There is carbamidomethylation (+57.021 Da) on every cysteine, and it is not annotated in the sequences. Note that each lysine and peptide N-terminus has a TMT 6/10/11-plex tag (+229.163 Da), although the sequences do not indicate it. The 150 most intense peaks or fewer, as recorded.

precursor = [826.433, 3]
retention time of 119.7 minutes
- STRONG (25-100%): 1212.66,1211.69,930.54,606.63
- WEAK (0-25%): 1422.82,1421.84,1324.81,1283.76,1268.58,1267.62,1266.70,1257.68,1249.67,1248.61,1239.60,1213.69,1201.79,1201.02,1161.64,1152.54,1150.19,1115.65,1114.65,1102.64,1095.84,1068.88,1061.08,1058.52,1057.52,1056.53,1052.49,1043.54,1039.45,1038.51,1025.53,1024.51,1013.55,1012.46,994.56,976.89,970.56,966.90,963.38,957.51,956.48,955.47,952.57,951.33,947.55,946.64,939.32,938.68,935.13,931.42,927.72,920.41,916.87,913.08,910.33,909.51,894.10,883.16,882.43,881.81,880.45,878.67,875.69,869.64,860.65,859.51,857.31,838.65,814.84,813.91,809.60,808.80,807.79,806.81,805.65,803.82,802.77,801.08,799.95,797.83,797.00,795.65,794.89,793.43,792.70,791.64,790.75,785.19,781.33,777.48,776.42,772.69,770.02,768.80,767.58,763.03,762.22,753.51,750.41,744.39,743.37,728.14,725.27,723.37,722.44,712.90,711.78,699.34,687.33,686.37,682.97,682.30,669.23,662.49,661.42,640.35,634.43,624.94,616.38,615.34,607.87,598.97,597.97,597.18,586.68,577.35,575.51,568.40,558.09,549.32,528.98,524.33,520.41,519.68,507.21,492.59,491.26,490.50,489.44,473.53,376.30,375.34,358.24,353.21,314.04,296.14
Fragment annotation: 722.44 y6; 1114.65 y10; 1211.69 y11 +P; 606.63 y11^2; 762.22 y14^2 +TPI; 615.34 b3 +QPC; 686.37 b4 +A; 743.37 b5 +G; 955.47 b7 +PD; 1056.53 b8 +T; 528.98 b8^2; 1266.70 b10 +PI; 1038.51 b8-18; 624.94 b10-18^2; 801.08 b14-18^2; 687.33 b4 13C; 723.37 y6 13C; 744.39 b5 13C; 1057.52 b8 13C; 1115.65 y10 13C
Best match: QPCAGPDTPIPPASHFSLSLR
Confidence in the match: confident
PTMs: only the fixed ones
Molecular formula: C107[13C]4H174N29[15N]O32S
Intensity explained: 42%
Organism: Homo sapiens
Precursor neutral mass: 2476.277 Da
Order taken from the database: Q1-C3, P6-D7, P9-I10, P12-H15, F16-R21

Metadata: Biological source: Homo sapiens. Experimental condition: run type: fraction series; strain: Jurkat; material: cells; health: T-cell acute lymphoblastic leukemia cell line; time: 4 hours; tmt channels: vehicle (DMSO) x3, ALV1 1 µM, ALV2 1 µM; fraction: 9. Proteolysis was carried out with trypsin. Which instrument and fragmentation? Orbitrap Fusion Lumos and CID. Expect fragment mass errors of up to 0.5 m/z.